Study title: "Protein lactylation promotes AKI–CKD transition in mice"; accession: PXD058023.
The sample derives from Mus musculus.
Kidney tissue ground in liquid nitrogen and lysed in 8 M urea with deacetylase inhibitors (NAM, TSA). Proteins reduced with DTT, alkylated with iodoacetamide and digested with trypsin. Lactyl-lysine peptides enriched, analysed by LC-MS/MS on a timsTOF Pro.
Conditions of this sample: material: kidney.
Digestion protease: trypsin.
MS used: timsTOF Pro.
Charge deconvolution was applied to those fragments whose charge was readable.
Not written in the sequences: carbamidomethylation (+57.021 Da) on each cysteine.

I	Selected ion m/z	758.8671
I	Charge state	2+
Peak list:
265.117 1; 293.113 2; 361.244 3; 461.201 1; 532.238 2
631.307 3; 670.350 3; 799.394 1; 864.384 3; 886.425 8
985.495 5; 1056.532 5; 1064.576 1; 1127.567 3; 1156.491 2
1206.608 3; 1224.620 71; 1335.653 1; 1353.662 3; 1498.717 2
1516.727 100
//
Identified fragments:
mz,ion
1516.727,precursor
1224.620,y11
886.425,y7
985.495,y8
1056.532,y9
1206.608,y11-H2O
361.244,y2
1127.567,y10
670.350,y5
1353.662,y12
631.307,b6
532.238,b5
293.113,b2
1156.491,b11
265.117,a2
1335.653,y12-H2O
461.201,b4
799.394,y6
ID: YEPAAVSEHGDK(hib)K
Certainty: very likely, 90%
Modified residues: hydroxyisobutyrylation on K12
Calculated mass: 1515.7205 Da
Mass error: -0.6 ppm
Neutral mass: 1515.720 Da
Residues the ladder does not order: H9-D11, K12-K13